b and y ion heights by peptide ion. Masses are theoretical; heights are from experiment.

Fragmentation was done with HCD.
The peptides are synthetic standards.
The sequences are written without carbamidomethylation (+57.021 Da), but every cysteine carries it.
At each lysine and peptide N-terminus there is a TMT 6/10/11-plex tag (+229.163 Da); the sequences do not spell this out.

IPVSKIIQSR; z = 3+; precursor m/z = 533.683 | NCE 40
> 175.119 17 (y1)
> 262.151 3 (y2)
> 343.254 41 (b1)
> 390.210 3 (y3)
> 487.321 1 (y6 2+)
> 492.336 20 (b5 2+)
> 503.294 4 (y4)
> 530.837 6 (y7 2+)
> 539.375 2 (b3)
> 548.878 15 (b6 2+)
> 580.372 4 (y8 2+)
> 605.420 8 (b7 2+)
> 616.378 4 (y5)
> 628.898 100 (y9 2+)
> 669.450 3 (b8 2+)
> 712.966 3 (b9 2+)
> 1060.668 3 (y7)
> 1159.736 1 (y8)
> 1256.789 5 (y9)

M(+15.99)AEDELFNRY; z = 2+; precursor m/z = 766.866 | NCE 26
> 338.182 2 (y2)
> 377.206 12 (b1)
> 448.243 3 (b2)
> 452.225 3 (y3)
> 577.285 11 (b3)
> 676.329 34 (b9 2+)
> 692.312 60 (b4)
> 712.378 31 (y5)
> 821.355 27 (b5)
> 841.420 100 (y6)
> 934.439 24 (b6)
> 956.447 14 (y7)
> 1081.507 11 (b7)
> 1085.490 12 (y8)
> 1156.527 27 (y9)
> 1195.550 4 (b8)

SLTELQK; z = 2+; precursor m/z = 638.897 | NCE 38
> 317.202 60 (b1)
> 376.276 100 (y1)
> 430.286 42 (b2)
> 504.334 39 (y2)
> 531.334 27 (b3)
> 617.418 52 (y3)
> 660.377 62 (b4)
> 746.461 24 (y4)
> 773.461 38 (b5)
> 847.509 31 (y5)
> 901.519 23 (b6)
> 960.593 15 (y6)

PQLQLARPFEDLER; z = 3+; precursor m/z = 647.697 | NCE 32
> 175.119 75 (y1)
> 417.246 83 (y3)
> 453.222 8 (y7 2+)
> 455.282 8 (b2)
> 518.827 42 (b7 2+)
> 532.273 8 (y4)
> 568.366 8 (b3)
> 696.424 17 (b4)
> 705.409 17 (b10 2+)
> 762.922 100 (b11 2+)
> 819.464 17 (b12 2+)
> 883.986 33 (b13 2+)
> 905.436 25 (y7)

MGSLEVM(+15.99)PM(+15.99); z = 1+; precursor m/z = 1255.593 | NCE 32
> 166.053 2 (y1)
> 263.106 12 (y2)
> 361.211 6 (b1)
> 410.141 2 (y3)
> 418.232 4 (b2)
> 505.264 15 (b3)
> 618.348 20 (b4)
> 747.391 100 (b5)
> 846.459 91 (b6)
> 993.495 29 (b7)